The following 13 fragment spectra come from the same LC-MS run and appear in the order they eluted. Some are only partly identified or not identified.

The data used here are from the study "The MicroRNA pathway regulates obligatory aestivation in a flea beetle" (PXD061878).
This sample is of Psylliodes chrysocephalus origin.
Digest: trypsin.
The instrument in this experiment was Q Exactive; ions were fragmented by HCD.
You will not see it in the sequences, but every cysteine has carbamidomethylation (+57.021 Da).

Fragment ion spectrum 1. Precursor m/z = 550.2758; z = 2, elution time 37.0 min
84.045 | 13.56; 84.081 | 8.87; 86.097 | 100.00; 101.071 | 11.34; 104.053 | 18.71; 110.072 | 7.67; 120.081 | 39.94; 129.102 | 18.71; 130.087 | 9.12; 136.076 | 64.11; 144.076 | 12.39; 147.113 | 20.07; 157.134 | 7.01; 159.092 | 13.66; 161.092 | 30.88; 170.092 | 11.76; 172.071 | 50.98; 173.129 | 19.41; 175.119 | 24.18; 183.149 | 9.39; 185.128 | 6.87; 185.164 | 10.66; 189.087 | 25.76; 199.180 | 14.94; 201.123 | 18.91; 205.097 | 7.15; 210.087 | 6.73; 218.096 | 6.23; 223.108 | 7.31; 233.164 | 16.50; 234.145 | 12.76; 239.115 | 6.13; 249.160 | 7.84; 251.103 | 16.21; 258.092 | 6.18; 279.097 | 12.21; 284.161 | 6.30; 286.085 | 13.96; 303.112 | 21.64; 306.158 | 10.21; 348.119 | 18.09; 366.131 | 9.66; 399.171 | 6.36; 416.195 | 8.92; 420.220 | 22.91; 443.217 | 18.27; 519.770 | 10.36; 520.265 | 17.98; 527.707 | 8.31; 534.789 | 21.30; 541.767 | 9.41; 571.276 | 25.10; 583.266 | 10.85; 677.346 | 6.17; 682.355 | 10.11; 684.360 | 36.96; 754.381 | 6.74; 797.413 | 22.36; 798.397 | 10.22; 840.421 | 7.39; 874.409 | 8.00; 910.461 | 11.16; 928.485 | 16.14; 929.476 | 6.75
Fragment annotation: Imm-L/I at 86.097; Imm-Y at 136.076; a2 at 161.092; b2 at 189.087; y3 at 420.220; y1 at 147.113; y1-H2O at 129.102; Imm-W at 159.092; y2 at 234.145; y7 at 910.461; y5 at 682.355; y1-NH3 at 130.087; Imm-K-NH3 at 84.081; b3-H2O at 284.161
What it could be:
1. TSIDYVWSK selected as M+1, probability 75%

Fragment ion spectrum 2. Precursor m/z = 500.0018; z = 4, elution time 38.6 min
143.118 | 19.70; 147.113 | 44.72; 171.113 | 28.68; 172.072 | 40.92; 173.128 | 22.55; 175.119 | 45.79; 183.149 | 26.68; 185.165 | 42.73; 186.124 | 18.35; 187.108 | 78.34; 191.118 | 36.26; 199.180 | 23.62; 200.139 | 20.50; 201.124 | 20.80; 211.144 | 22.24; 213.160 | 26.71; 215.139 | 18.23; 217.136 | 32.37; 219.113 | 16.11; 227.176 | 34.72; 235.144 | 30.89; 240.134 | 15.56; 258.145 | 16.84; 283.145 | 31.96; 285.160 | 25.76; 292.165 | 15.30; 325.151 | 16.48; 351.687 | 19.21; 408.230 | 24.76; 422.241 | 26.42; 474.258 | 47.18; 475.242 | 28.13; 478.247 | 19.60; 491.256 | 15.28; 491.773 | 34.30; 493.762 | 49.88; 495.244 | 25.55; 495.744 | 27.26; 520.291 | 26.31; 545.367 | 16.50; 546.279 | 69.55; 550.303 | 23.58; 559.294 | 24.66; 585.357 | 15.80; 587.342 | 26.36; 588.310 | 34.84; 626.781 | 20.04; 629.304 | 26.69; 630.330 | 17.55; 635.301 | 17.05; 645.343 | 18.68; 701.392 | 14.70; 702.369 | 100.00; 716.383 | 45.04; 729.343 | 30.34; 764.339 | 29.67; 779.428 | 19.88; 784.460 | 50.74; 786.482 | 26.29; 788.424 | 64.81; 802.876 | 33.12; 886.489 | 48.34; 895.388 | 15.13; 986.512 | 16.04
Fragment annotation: y4^3+ at 187.108; y1 at 147.113; y13^2+ at 802.876; y12^2+ at 729.343; y10^2+ at 629.304; y3 at 422.241; b4-H2O at 520.291; precursor-NH3^4+ at 495.244; y4 at 559.294; b2-NH3 at 211.144; b10^2+ at 626.781; y5 at 630.330; y2-NH3 at 258.145
What it could be:
1. KVYFAEHFDDLAHFQK selected as M+2, probability 99%
Monoisotopic mass: 1993.9686 Da | Share of listed intensity explained: 20% | From protein: Calnexin (PSYICH_LOCUS1713, A0A9P0CJI2) | Protein's organism: Psylliodes chrysocephalus

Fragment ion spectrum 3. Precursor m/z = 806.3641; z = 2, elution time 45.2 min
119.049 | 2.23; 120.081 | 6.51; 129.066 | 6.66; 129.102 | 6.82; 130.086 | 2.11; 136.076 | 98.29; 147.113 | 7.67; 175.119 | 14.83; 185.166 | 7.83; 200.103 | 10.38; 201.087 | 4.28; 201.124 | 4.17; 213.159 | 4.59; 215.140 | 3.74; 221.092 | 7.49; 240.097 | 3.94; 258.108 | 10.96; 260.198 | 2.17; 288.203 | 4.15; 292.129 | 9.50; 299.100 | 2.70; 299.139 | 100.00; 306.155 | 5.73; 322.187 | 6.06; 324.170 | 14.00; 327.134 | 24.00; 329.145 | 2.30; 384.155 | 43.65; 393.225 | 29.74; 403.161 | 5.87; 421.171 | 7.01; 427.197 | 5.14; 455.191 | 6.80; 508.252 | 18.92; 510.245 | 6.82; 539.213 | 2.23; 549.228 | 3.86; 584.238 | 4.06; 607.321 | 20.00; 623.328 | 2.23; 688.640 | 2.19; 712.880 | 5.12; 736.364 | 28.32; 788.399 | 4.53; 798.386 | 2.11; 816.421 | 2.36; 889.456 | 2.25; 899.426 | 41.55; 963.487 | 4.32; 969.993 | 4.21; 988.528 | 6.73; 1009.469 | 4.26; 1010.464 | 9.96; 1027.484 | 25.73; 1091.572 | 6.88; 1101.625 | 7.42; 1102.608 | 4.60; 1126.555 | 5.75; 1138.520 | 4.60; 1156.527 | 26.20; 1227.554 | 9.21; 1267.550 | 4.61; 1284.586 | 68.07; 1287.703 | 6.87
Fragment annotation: a2 at 299.139; Imm-Y at 136.076; y11 at 1284.586; b3 at 384.155; y7 at 899.426; y3 at 393.225; y6 at 736.364; y9 at 1156.527; y8 at 1027.484; b2 at 327.134; y5 at 607.321; y4 at 508.252; y1 at 175.119; int(EQ) at 258.108; y8-NH3 at 1010.464; int(QY) at 292.129; y10 at 1227.554; int(YG) at 221.092; int(EQY) at 421.171; b4 at 455.191; int(GA) at 129.066; Imm-F at 120.081; y2 at 322.187; int(EQY-H2O) at 403.161; a4 at 427.197; y11-NH3 at 1267.550; y9-H2O at 1138.520; int(AE) at 201.087; y8-H2O at 1009.469; b5 at 584.238; int(EQ-H2O) at 240.097; int(AEQ) at 329.145
What it could be:
1. YYGAEQYEVDAFR selected as M+1, probability 99%
Monoisotopic mass: 1609.7049 Da | Share of listed intensity explained: 81% | From protein: ATP-binding cassette sub-family B member 6 (PSYICH_LOCUS14523, A0A9P0D4Y1) | Protein's organism: Psylliodes chrysocephalus

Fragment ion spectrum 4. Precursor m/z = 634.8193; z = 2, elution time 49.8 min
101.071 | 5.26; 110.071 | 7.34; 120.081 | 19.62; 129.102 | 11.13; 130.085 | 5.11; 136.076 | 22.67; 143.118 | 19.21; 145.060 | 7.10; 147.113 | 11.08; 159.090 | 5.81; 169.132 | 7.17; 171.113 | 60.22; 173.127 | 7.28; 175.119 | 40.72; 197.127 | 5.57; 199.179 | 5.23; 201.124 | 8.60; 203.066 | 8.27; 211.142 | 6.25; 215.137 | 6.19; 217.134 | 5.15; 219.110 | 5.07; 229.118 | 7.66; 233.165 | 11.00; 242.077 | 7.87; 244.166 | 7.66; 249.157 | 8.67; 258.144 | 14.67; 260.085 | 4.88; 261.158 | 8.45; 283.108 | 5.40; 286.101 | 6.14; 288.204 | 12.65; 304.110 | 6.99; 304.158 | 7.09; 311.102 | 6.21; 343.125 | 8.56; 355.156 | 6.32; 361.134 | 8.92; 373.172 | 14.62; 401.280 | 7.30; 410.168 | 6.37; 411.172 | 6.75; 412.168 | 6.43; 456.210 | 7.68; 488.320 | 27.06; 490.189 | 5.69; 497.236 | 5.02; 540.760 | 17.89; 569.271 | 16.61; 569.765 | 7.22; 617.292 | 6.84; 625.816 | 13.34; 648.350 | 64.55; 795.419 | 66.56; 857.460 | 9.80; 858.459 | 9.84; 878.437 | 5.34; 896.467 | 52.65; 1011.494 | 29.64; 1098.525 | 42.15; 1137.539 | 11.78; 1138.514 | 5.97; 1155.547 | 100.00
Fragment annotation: y10 at 1155.547; y6 at 795.419; y5 at 648.350; b2 at 171.113; y7 at 896.467; y9 at 1098.525; y1 at 175.119; y8 at 1011.494; y4 at 488.320; Imm-F at 120.081; a2 at 143.118; y9-H2O^2+ at 540.760; y10-H2O^2+ at 569.271; b3 at 258.144; b4 at 373.172; precursor-H2O^2+ at 625.816; y2 at 288.204; y10-H2O at 1137.539; int(GSDT) at 361.134; int(SL) at 201.124; int(SD) at 203.066; b5-H2O at 456.210; int(SL-CO) at 173.127; y10-NH3^2+ at 569.765; int(GS) at 145.060; y10-NH3 at 1138.514
What it could be:
1. LGSDTFCSLIR, probability 50%
2. IGSDTFCSLIR, probability 50%

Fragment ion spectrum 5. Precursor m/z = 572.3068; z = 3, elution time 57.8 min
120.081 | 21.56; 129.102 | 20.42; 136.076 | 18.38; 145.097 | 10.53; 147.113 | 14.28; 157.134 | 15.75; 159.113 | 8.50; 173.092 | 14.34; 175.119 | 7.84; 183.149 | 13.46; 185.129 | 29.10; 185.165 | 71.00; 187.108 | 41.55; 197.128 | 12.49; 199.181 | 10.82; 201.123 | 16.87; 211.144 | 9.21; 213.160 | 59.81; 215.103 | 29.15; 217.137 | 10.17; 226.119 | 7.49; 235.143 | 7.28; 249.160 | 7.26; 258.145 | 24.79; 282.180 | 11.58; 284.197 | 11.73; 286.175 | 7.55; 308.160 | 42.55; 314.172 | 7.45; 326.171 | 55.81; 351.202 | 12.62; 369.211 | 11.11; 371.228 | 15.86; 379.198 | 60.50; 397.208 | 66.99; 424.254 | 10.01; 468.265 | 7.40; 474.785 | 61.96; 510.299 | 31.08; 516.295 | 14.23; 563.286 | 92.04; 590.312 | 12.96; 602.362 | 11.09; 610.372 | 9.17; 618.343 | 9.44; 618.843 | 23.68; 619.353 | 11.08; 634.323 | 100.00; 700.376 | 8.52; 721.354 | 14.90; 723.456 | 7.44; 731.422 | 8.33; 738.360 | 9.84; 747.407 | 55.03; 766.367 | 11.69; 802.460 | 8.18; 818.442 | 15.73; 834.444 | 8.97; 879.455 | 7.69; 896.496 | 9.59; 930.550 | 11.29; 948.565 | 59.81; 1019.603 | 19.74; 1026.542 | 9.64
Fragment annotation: y12^2+ at 618.843; Imm-F at 120.081; y1-H2O at 129.102; y7 at 721.354; y1 at 147.113; y6 at 590.312; b8 at 766.367; y8 at 834.444; b9 at 879.455
What it could be:
1. GHQGPAAFLIMASGLDK selected as M+2, probability 45%

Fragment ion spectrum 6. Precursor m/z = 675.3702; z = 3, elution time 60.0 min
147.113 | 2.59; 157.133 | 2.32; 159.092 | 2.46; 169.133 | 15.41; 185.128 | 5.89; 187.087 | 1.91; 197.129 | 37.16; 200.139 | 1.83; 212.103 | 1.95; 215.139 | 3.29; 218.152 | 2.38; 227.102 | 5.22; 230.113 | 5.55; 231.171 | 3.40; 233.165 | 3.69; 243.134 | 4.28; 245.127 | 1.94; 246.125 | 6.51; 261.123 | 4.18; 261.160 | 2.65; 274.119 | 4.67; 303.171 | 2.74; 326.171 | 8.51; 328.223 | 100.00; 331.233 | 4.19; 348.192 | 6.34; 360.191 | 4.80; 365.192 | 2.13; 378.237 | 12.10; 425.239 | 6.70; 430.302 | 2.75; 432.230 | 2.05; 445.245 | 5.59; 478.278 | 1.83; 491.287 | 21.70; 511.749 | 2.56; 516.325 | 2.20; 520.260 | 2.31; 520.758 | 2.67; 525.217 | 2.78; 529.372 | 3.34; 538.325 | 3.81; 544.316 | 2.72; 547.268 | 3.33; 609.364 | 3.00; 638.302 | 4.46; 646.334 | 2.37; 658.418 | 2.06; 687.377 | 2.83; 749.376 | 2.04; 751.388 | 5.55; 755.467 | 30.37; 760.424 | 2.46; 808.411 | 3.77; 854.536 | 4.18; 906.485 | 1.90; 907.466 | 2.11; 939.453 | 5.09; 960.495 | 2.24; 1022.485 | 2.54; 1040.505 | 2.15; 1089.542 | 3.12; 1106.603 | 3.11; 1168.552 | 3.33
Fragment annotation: y7 at 755.467; y7^2+ at 378.237; int(VPE) at 326.171; int(VPEV) at 425.239; a2 at 246.125; b7 at 751.388; b9 at 939.453; b2 at 274.119; b6 at 638.302; y3 at 331.233; y8 at 854.536; int(PEVVL) at 538.325; b8 at 808.411; y5 at 529.372; b11 at 1168.552; int(PEVVLA) at 609.364; b5 at 525.217; y4 at 430.302; b10^2+ at 520.758; y1 at 147.113; b10-H2O^2+ at 511.749; b10-H2O at 1022.485; Imm-W at 159.092; y2 at 218.152; b10 at 1040.505; int(GGHI) at 365.192; y6 at 658.418; y2-H2O at 200.139
What it could be:
1. SWGGHIIGMTQVPEVVLAK selected as M+2, probability 99%
Monoisotopic mass: 2021.0768 Da | Share of listed intensity explained: 33% | From protein: S-methyl-5'-thioadenosine phosphorylase (PSYICH_LOCUS4001, A0A9P0CIG5) | Protein's organism: Psylliodes chrysocephalus

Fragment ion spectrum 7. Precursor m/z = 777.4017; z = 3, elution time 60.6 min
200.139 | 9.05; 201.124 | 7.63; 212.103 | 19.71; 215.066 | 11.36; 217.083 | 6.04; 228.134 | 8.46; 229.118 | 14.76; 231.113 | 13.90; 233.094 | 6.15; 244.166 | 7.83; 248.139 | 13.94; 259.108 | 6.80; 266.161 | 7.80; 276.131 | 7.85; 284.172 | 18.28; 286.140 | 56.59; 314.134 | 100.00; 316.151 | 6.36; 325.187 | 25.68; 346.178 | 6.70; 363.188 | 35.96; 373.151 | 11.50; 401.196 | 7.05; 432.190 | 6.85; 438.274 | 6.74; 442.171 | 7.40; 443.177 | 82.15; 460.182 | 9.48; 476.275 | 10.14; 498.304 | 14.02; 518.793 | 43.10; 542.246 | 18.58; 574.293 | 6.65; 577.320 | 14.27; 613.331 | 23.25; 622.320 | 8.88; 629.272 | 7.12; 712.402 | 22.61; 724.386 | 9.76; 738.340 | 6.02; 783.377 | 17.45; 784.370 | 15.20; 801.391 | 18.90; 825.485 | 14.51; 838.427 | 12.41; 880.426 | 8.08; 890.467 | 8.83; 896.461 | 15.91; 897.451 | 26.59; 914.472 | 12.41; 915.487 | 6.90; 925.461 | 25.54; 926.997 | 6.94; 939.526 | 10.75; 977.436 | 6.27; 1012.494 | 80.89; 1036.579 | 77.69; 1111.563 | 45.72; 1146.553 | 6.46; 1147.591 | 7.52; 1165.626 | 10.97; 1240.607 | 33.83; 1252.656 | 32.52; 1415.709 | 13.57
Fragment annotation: int(SEP) at 314.134; y9 at 1036.579; y9^2+ at 518.793; y11 at 1252.656; b8-NH3 at 897.451; int(PLN) at 325.187; y5 at 613.331; y6 at 712.402; b7 at 801.391; y2 at 284.172; b7-H2O at 783.377; b8-H2O at 896.461; b7-NH3 at 784.370; y7 at 825.485; y4 at 498.304; a2 at 248.139; y12 at 1415.709; b8 at 914.472; b3-NH3 at 373.151; y10 at 1165.626; y8 at 939.526; b4-NH3 at 460.182; b2 at 276.131; y2-H2O at 266.161; y16^2+ at 926.997; b2-NH3 at 259.108; int(PLNL) at 438.274; b10-H2O at 1146.553; int(VDT) at 316.151
What it could be:
1. QFNSPLNLYSEPNLVDTIHK selected as M+1, probability 99%
Monoisotopic mass: 2328.1750 Da | Share of listed intensity explained: 49% | From protein: PDZ domain-containing protein (PSYICH_LOCUS9258, A0A9P0GFR4) | Protein's organism: Psylliodes chrysocephalus

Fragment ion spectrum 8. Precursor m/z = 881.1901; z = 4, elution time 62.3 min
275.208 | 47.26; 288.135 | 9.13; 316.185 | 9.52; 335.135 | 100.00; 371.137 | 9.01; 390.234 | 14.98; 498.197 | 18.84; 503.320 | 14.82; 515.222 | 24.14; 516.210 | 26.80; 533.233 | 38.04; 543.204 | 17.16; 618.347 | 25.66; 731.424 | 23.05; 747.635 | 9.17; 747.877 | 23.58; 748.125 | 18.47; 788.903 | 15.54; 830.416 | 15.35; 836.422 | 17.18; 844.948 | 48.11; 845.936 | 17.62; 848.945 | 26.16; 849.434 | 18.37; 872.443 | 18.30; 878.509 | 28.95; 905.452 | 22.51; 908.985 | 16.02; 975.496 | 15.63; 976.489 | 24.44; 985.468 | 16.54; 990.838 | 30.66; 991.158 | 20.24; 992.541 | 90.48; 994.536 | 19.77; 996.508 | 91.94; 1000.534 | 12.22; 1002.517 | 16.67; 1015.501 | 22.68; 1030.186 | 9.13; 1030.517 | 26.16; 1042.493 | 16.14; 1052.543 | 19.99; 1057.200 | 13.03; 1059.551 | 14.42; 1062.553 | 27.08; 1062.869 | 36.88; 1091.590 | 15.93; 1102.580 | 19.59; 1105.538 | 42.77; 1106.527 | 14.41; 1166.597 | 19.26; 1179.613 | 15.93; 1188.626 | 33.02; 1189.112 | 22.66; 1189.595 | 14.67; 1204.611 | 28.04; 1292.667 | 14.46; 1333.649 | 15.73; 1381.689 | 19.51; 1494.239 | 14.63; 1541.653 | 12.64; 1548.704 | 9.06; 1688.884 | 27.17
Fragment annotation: b3 at 335.135; y26^3+ at 996.508; y8 at 992.541; y15^2+ at 844.948; y2 at 275.208; b20-H2O^2+ at 1105.538; b5 at 533.233; y7 at 878.509; y15 at 1688.884; y28^3+ at 1062.553; b5-NH3 at 516.210; y27^3+ 13C at 1030.517; y5 at 618.347; b5-H2O at 515.222; y6 at 731.424; y18^2+ at 1052.543; y20^2+ at 1166.597; y15-NH3^2+ at 836.422; int(PENSD) at 543.204; y16^2+ at 908.985; y9 at 1091.590; y8-NH3 at 975.496; y3 at 390.234; y4 at 503.320; y26^2+ at 1494.239; y11 at 1292.667; y27^3+ at 1030.186; int(TW) at 288.135
What it could be:
1. YGNPTPENSDLEVTWKPVEANSVNFLDIDKK selected as M+2, probability 95%
Monoisotopic mass: 3518.7205 Da | Share of listed intensity explained: 56% | From protein: Carboxylic ester hydrolase (PSYICH_LOCUS9872, A0A9P0D123) | Protein's organism: Psylliodes chrysocephalus

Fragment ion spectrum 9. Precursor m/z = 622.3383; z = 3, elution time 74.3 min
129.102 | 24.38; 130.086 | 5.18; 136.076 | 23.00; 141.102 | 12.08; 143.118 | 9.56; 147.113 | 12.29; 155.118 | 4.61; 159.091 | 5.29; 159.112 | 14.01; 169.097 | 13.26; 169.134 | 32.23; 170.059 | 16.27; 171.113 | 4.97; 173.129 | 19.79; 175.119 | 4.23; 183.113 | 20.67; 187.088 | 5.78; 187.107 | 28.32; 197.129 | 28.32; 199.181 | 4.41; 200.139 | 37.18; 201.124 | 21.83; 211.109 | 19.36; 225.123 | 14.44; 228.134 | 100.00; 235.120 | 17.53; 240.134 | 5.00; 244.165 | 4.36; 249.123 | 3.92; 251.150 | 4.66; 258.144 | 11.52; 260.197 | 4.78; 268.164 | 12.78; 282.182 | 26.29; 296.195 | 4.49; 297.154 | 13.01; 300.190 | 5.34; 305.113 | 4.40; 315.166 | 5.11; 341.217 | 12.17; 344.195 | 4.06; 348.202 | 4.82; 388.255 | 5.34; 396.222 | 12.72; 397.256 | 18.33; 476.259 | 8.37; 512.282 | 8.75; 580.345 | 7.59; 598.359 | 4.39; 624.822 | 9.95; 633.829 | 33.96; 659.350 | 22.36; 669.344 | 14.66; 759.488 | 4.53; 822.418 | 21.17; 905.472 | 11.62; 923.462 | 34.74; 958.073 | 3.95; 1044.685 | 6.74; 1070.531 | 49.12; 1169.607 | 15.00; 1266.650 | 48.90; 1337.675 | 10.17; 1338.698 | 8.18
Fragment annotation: b2 at 228.134; y8 at 1070.531; y10 at 1266.650; a2 at 200.139; y7 at 923.462; y10^2+ at 633.829; int(PV-CO) at 169.134; int(SV) at 187.107; int(PV) at 197.129; int(LSV-H2O) at 282.182; y1-H2O at 129.102; Imm-Y at 136.076; y5 at 659.350; int(LS) at 201.124; y6 at 822.418; int(LS-H2O) at 183.113; int(LS-CO) at 173.129; b2-NH3 at 211.109; y3 at 397.256; y9 at 1169.607; y11^2+ at 669.344; int(SV-CO) at 159.112; int(AP) at 169.097; int(NLS-H2O) at 297.154; int(VAP) at 268.164; y1 at 147.113; b3 at 341.217; int(AP-CO) at 141.102; int(SVA) at 258.144; y11 at 1337.675; y10-H2O^2+ at 624.822; int(VA-CO) at 143.118; y4 at 512.282; b6-H2O at 580.345; int(LSV) at 300.190; y1-NH3 at 130.086; int(NLS) at 315.166; int(SVA-H2O) at 240.134; int(VA) at 171.113; y2 at 260.197; int(HL) at 251.150; b6 at 598.359; int(PVF) at 344.195; int(FT) at 249.123
What it could be:
1. INLSVAPVFTYFDHLK selected as M+1, probability 99%
Monoisotopic mass: 1862.9931 Da | Share of listed intensity explained: 85% | From protein: Peptidase M16C associated domain-containing protein (PSYICH_LOCUS8755, A0A9P0CYU9) | Protein's organism: Psylliodes chrysocephalus

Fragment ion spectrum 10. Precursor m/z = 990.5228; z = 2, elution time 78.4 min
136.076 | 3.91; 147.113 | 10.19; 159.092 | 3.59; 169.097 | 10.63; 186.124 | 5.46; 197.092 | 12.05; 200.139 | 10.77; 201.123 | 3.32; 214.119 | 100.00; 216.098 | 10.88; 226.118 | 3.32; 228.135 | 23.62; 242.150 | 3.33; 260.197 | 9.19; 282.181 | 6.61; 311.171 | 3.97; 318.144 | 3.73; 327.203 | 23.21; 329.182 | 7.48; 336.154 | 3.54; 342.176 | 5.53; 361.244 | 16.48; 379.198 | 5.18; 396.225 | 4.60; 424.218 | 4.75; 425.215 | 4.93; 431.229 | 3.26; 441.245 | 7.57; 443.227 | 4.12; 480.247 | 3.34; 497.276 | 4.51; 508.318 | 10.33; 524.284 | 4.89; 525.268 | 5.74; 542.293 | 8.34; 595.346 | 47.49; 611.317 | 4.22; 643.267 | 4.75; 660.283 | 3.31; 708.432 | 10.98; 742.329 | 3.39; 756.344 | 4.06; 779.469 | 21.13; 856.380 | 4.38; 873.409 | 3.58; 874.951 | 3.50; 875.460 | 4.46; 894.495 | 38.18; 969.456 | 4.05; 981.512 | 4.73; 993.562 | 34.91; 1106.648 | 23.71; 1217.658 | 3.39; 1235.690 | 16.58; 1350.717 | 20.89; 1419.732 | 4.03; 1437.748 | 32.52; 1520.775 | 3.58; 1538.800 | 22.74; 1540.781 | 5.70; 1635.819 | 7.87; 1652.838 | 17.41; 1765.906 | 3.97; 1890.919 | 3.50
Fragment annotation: b2 at 214.119; y5 at 595.346; y8 at 894.495; y9 at 993.562; y13 at 1437.748; y10 at 1106.648; int(NL) at 228.135; b3 at 327.203; y14 at 1538.800; y7 at 779.469; y12 at 1350.717; y15 at 1652.838; y11 at 1235.690; y3 at 361.244; b2-NH3 at 197.092; y6 at 708.432; int(NT) at 216.098; int(NL-CO) at 200.139; y4 at 508.318; y1 at 147.113; y2 at 260.197; b5 at 542.293; y15-NH3 at 1635.819; b4 at 441.245; int(LNT) at 329.182; b5-NH3 at 525.268; int(NLN) at 342.176; a2 at 186.124; b5-H2O at 524.284; b4-NH3 at 424.218; precursor-NH3^2+ at 981.512; y16-NH3^2+ 13C at 875.460; b6-H2O at 611.317; int(NLNT) at 443.227; b9-NH3 at 969.456; y13-H2O at 1419.732; int(LNT-H2O) at 311.171; int(SFT-H2O) at 318.144; y14-H2O at 1520.775; int(SFT) at 336.154; y16-NH3^2+ at 874.951; int(IS) at 201.123
What it could be:
1. VNLNTSDELVDAISFTLK selected as M+1, probability 99%
Monoisotopic mass: 1978.0259 Da | Share of listed intensity explained: 86% | From protein: GCS light chain (PSYICH_LOCUS11870, A0A9P0D6B0) | Protein's organism: Psylliodes chrysocephalus

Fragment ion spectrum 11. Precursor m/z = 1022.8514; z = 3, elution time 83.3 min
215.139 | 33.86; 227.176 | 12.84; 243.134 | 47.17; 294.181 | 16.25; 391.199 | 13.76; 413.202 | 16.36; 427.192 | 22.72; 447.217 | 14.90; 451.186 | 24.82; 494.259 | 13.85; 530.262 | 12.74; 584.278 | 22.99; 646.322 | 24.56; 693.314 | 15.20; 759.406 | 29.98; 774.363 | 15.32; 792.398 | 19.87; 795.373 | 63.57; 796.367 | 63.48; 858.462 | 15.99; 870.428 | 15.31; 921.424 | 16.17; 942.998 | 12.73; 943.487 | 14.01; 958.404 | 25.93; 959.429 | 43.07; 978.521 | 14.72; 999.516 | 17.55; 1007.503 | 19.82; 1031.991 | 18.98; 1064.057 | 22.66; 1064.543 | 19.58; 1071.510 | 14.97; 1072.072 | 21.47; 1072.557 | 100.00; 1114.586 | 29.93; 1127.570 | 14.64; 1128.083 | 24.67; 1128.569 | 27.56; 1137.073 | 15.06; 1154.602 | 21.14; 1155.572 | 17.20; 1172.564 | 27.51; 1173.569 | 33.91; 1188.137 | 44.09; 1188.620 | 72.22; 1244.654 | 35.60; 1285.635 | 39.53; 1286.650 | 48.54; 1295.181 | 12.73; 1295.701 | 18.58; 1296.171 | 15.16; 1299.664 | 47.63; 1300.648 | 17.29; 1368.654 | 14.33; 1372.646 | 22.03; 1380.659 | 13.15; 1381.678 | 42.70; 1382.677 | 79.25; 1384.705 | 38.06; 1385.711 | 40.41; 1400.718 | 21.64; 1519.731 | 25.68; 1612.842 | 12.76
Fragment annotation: y22-NH3^2+ at 1286.650; y21^2+ at 1244.654; y19^2+ at 1114.586; y18^2+ at 1064.057; b9-H2O at 921.424; y8 at 978.521; y16^2+ at 942.998; y22^2+ at 1295.181
What it could be:
1. AGSCTTIFTEISNVVQHEISLNNLYVR selected as M+1, probability 90%
Monoisotopic mass: 3064.5288 Da | Share of listed intensity explained: 11% | From protein: DUF3668 domain-containing protein (PSYICH_LOCUS2046, A0A9P0G7S9) | Protein's organism: Psylliodes chrysocephalus

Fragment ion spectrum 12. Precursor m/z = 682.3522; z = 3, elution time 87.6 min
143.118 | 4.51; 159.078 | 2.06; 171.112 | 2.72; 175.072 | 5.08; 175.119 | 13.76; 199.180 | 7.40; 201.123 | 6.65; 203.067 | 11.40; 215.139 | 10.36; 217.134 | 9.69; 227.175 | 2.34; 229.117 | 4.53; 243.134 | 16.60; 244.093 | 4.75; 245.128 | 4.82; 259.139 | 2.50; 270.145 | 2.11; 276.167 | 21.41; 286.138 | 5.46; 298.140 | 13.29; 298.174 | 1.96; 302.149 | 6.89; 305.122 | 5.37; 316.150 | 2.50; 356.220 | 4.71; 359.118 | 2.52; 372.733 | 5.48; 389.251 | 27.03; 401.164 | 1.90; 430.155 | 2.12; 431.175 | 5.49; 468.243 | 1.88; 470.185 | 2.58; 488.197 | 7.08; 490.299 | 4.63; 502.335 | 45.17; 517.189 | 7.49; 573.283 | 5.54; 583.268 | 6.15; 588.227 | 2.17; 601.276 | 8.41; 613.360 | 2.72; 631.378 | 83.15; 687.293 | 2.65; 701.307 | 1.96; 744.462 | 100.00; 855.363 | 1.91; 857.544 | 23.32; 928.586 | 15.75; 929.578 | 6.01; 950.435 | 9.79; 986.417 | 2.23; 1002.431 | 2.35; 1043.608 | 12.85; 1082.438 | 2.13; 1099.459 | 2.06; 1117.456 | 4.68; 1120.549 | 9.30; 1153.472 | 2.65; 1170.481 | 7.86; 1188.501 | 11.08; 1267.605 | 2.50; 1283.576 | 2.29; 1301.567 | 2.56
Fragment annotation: -
What it could be: unidentified

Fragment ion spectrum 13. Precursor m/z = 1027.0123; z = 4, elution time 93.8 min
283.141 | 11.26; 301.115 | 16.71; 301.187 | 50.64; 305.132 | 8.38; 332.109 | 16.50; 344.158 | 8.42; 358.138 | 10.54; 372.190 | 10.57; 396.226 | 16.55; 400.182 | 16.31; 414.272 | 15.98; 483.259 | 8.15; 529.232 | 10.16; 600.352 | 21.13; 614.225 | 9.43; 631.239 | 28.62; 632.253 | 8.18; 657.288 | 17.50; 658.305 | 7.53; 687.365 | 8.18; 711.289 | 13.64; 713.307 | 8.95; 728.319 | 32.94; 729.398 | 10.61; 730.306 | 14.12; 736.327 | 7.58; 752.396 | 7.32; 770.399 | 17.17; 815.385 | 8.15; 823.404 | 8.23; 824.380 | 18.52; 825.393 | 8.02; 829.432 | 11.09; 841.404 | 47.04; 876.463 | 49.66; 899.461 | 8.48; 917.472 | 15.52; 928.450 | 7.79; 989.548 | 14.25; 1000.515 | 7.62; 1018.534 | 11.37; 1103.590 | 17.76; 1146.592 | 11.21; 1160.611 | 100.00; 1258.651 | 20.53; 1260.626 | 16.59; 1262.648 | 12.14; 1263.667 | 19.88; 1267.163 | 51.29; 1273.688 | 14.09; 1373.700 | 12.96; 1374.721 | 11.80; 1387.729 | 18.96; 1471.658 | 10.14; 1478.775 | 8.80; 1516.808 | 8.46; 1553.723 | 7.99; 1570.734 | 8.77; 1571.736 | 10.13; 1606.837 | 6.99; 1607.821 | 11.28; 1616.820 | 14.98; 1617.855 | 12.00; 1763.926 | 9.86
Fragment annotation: y10 at 1160.611; y23^2+ at 1267.163; y3 at 301.187; y7 at 876.463; b8 at 841.404; b7 at 728.319; y5 at 600.352; y23-NH3^2+ at 1258.651; y12 at 1387.729; b8-NH3 at 824.380; y9 at 1103.590; b6 at 657.288; b3 at 301.115; int(PQGL) at 396.226; b4 at 400.182; y4 at 414.272; y14 at 1616.820; y8 at 989.548; y11 at 1273.688; b7-NH3 at 711.289; int(PQG) at 283.141; y6 at 729.398; a4 at 372.190; int(NNE) at 358.138; b5 at 529.232; b13 at 1471.658; b14 13C at 1571.736; y15 at 1763.926; b14 at 1570.734; int(TQN) at 344.158; b8-H2O at 823.404; int(PQGLS) at 483.259; b9 at 928.450
What it could be:
1. ADNVEQAISWNNEVPQGLSSSLFTQNIGNIFEWIGPK selected as M+2, probability 99%
Monoisotopic mass: 4102.0072 Da | Share of listed intensity explained: 66% | From protein: aldehyde dehydrogenase (NAD(+)) (PSYICH_LOCUS6667, A0A9P0CUI6) | Protein's organism: Psylliodes chrysocephalus